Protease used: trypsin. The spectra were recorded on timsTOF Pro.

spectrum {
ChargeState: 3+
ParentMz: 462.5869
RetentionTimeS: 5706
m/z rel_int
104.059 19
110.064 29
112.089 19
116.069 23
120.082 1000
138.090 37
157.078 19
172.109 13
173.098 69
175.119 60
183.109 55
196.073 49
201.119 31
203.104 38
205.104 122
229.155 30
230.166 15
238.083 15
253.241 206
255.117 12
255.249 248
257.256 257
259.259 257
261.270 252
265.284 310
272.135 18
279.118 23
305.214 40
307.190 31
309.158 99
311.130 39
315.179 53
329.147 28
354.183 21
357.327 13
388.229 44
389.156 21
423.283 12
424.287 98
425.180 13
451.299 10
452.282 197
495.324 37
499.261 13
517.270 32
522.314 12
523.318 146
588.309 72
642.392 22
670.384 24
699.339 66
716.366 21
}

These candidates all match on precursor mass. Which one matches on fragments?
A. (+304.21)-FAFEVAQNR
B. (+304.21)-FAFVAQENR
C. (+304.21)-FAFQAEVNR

C

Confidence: 99%
Labelled peaks: y1 (175.119) | y3 (388.229) | y4 (517.270) | y5 (588.309) | y6 (716.366) | b1 (452.282) | b2 (523.318) | b3 (670.384) | y2-NH3 (272.135) | y4-H2O (499.261) | y6-NH3 (699.339) | a1 (424.287) | a2 (495.324) | a3 (642.392) | int(QAE) (329.147) | Imm-F (120.082) | tag ion (305.214)